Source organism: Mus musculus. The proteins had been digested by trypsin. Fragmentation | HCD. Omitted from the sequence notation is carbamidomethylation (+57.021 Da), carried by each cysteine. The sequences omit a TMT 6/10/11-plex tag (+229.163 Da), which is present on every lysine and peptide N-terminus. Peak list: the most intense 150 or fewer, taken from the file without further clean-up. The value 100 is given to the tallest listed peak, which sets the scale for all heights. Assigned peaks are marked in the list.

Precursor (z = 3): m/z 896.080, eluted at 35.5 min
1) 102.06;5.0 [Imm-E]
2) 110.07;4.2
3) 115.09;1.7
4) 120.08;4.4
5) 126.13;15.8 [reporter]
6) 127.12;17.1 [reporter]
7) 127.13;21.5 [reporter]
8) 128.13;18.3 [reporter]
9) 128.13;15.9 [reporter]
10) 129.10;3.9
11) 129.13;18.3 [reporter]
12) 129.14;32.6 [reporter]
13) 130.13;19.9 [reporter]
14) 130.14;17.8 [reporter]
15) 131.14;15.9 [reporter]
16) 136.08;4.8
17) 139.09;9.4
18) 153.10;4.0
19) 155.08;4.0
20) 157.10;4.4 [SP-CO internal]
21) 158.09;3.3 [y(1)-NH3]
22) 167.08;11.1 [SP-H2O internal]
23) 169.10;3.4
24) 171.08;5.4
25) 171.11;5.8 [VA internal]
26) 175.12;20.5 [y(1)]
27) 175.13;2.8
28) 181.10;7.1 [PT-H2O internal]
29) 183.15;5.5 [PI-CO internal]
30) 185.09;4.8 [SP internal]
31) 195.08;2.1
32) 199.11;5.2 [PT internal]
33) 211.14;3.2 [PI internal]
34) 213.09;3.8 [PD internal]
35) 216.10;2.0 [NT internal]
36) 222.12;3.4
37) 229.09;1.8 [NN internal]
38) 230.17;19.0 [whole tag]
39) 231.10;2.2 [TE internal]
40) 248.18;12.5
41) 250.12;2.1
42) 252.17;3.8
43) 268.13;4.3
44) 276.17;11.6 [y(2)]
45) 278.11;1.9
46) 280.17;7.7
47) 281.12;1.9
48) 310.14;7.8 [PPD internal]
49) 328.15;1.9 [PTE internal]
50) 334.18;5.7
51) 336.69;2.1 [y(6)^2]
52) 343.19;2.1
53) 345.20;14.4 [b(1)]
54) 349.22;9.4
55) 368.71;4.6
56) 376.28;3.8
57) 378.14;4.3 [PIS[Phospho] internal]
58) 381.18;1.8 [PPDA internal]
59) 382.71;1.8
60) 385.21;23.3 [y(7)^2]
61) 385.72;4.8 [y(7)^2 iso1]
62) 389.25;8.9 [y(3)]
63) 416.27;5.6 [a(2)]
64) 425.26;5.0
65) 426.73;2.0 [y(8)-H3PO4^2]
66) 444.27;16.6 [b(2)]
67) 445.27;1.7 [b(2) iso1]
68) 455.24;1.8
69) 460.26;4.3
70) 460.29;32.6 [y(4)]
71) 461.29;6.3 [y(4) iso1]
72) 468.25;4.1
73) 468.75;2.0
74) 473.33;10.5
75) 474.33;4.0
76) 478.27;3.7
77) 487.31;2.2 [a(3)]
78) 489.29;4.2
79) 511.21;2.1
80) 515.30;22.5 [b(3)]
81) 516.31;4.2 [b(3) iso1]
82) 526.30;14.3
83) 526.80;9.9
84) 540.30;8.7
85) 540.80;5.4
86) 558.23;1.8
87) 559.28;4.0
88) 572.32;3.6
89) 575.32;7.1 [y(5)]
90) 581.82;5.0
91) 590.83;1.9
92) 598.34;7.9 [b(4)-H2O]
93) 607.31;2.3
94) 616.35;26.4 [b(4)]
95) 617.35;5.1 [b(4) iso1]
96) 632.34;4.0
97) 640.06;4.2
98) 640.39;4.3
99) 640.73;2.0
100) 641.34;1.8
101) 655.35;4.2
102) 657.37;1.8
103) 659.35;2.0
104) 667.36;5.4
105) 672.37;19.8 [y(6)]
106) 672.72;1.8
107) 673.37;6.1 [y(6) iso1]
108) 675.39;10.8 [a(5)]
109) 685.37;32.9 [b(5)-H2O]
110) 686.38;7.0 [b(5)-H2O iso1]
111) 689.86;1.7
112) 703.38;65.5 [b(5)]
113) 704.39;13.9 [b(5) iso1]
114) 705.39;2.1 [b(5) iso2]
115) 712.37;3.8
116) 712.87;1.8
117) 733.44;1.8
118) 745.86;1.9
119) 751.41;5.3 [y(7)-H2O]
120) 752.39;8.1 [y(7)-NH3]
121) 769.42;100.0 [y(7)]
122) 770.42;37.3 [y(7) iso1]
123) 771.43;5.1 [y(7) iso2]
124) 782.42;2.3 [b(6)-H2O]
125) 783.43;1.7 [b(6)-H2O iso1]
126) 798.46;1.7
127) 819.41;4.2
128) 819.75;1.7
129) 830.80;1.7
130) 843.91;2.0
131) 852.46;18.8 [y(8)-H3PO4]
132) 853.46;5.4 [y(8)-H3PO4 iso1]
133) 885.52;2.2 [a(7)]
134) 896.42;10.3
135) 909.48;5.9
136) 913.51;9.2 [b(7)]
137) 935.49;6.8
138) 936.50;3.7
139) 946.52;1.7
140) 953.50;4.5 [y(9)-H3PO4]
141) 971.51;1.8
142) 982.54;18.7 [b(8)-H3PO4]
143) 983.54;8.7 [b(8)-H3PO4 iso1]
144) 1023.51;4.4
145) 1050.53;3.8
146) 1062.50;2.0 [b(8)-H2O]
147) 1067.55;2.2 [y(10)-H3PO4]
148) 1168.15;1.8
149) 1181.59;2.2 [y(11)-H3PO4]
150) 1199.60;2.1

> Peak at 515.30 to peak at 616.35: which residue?
Subtraction gives 101.05, which matches the residue mass of threonine (T) (101.05).

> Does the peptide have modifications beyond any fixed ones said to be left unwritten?
Yes, it has phosphorylation on S8 and phosphorylation on T15.

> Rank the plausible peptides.
DVATSPIS[Phospho]PTENNTT[Phospho]PPDALTR (confidence 95%)

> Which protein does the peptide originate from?
Serine/threonine-protein kinase PAK 1 (Pak1, O88643), residues 216 to 237.